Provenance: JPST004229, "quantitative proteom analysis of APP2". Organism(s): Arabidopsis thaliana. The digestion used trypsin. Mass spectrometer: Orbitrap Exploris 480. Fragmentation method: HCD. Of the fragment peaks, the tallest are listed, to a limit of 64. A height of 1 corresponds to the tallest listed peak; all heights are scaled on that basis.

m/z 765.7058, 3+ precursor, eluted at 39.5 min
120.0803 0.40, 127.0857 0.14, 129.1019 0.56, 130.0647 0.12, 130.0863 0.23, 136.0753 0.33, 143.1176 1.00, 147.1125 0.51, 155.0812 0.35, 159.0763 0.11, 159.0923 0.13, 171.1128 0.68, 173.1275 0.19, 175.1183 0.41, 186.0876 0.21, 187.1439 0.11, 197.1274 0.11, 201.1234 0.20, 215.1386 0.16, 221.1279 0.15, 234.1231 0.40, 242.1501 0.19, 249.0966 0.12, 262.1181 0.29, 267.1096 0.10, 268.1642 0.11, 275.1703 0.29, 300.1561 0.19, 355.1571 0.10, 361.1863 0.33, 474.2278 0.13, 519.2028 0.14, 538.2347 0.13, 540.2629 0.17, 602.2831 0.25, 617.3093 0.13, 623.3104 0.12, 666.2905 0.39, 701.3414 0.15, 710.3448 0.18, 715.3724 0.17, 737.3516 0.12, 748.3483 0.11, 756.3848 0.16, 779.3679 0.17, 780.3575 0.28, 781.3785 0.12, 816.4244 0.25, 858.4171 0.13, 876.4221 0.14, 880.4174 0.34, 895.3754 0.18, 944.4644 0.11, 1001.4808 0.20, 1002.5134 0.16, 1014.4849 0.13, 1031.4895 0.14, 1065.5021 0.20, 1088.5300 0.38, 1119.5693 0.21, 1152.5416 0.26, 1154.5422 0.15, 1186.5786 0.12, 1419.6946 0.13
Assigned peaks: y1 +R 175.1183 | y4 +ESM(+15.99) 538.2347 | y5 +Q 666.2905 | y6 +I 779.3679 | y7 +T 880.4174 | y9 +GQ 1065.5021 | y10 +S 1152.5416 | y13 +PGI 1419.6946 | y13^2 710.3448 | b2 +NF 262.1181 | b3 +V 361.1863 | b6 +GQA 617.3093 | b9 +ATS 876.4221 | y4-CH4SO 474.2278 | y6-CH4SO 715.3724 | y7-CH4SO 816.4244 | y10-CH4SO 1088.5300 | y13-H2O^2 701.3414 | b9-H2O 858.4171 | a2 234.1231 | int PGI 268.1642 | immonium F 120.0803
Top hit: NFVGQAATSPGISGQTIQESM(+15.99)R (99%)
Modifications: oxidation on M21
Formula: C95H155N29O35S
Calculated monoisotopic mass: 2294.0961 Da
Intensity explained: 36%
Bonds covered: 11 of 21
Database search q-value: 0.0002
Measured neutral mass: 2294.096 Da